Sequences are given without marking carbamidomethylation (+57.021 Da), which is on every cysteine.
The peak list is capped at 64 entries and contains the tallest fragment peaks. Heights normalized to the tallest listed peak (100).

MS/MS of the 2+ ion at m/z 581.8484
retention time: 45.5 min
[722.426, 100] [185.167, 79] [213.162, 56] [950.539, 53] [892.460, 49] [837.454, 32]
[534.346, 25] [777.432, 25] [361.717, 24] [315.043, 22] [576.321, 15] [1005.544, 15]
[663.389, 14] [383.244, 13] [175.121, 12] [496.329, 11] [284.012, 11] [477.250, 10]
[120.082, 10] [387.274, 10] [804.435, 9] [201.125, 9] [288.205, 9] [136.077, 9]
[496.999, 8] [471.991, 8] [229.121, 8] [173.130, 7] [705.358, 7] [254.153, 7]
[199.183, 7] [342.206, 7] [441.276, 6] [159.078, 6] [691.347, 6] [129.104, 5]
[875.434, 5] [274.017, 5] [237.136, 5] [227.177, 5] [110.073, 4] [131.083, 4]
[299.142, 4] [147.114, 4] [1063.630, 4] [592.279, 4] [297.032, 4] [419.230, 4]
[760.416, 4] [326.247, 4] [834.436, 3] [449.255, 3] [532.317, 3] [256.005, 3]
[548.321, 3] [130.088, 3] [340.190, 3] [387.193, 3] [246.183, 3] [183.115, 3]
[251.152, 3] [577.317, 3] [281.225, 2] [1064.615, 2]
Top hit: VLLDPELHVK (0.99)
Elemental formula: C54H91N13O15
Precursor mass error: +5.6 ppm
Explained intensity: 60%
Bonds covered: 8 of 9
Protein: Receptor-interacting serine/threonine-protein kinase 3 (RIPK3, Q9Y572)
Taxon: Homo sapiens
Residues whose order the peaks leave open: P5-E6
Fragment annotation:
[722.426, 100](y6) [185.167, 79](a2) [213.162, 56](b2) [950.539, 53](y8) [892.460, 49](unknown) [837.454, 32](y7)
[534.346, 25](unknown) [777.432, 25](unknown) [361.717, 24](y6(2+)) [315.043, 22](unknown) [576.321, 15](int. PELHV) [1005.544, 15](unknown)
[663.389, 14](unknown) [383.244, 13](y3) [175.121, 12](unknown) [496.329, 11](y4) [284.012, 11](unknown) [477.250, 10](int. PELH)
[120.082, 10](unknown) [387.274, 10](unknown) [804.435, 9](unknown) [201.125, 9](int. LD-28) [288.205, 9](unknown) [136.077, 9](unknown)
[496.999, 8](unknown) [471.991, 8](unknown) [229.121, 8](int. LD) [173.130, 7](unknown) [705.358, 7](unknown) [254.153, 7](unknown)
[199.183, 7](int. LL-28) [342.206, 7](int. LLD) [441.276, 6](b4) [159.078, 6](unknown) [691.347, 6](unknown) [129.104, 5](y1-18)
[875.434, 5](unknown) [274.017, 5](unknown) [237.136, 5](int. HV) [227.177, 5](int. LL) [110.073, 4](immonium H) [131.083, 4](unknown)
[299.142, 4](unknown) [147.114, 4](y1) [1063.630, 4](y9) [592.279, 4](unknown) [297.032, 4](unknown) [419.230, 4](y7(2+))
[760.416, 4](unknown) [326.247, 4](b3) [834.436, 3](unknown) [449.255, 3](unknown) [532.317, 3](y9(2+)) [256.005, 3](unknown)
[548.321, 3](unknown) [130.088, 3](y1-17) [340.190, 3](int. PEL) [387.193, 3](unknown) [246.183, 3](y2) [183.115, 3](unknown)
[251.152, 3](int. LH) [577.317, 3](unknown) [281.225, 2](unknown) [1064.615, 2](unknown)

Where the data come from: The sample was taken from Homo sapiens. Spectra were acquired by HCD fragmentation.